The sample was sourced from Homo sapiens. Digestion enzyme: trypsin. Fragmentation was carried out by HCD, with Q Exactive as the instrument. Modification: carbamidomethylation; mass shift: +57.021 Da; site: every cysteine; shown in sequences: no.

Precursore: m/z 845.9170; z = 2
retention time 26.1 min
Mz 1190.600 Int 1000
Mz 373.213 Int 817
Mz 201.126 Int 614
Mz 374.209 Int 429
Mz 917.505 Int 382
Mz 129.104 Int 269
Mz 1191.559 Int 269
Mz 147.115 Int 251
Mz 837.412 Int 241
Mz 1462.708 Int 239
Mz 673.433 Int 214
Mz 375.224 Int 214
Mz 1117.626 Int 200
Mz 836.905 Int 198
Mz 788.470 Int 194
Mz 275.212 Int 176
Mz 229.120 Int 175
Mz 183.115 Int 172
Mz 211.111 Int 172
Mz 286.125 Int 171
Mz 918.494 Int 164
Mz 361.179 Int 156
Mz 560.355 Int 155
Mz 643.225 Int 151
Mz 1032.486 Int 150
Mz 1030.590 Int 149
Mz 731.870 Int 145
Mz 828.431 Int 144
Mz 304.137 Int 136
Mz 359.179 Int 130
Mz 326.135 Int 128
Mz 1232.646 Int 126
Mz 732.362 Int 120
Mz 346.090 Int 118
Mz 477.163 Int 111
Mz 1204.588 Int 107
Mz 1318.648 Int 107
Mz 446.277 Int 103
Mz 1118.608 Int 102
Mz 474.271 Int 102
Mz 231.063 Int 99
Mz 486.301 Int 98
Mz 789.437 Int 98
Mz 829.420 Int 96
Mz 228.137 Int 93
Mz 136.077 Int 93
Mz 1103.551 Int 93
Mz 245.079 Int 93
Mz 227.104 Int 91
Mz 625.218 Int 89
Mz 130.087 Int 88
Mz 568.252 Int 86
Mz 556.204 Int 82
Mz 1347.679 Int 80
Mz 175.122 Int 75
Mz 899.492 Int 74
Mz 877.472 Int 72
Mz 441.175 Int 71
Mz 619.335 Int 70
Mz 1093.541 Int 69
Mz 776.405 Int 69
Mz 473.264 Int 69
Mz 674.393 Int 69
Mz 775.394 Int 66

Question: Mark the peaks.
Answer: 147.12 (y1 +K); 275.21 (y2 +K); 673.43 (y6); 917.51 (y8 +ED); 1030.59 (y9 +I); 1117.63 (y10 +S); 1232.65 (y11 +D); 1347.68 (y12 +D); 1462.71 (y13 +D); 229.12 (b2 +EV); 129.10 (y1-H2O); 130.09 (y1-NH3); 486.30 (y4-NH3); 899.49 (y8-H2O); 211.11 (b2-H2O); 326.14 (b3-H2O); 643.23 (b6-H2O); 201.13 (a2); 836.91 (prec-H2O 2+); 346.09 (internal DDD); 837.41 (prec-H2O 2+ 13C)

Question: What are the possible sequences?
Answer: EVDDDSIEDLGEVKK, 0.99

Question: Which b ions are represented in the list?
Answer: b2.

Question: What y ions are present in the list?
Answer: y1, y2, y6, y8, y9, y10, y11, y12 and y13.

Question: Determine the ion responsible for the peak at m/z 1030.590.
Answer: Assignment for m/z 1030.590: y9, i.e. the last 9 residues (IEDLGEVKK), charge 1+.

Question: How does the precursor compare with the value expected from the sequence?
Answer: The error is +14.8 ppm, given a calculated m/z of 845.9045.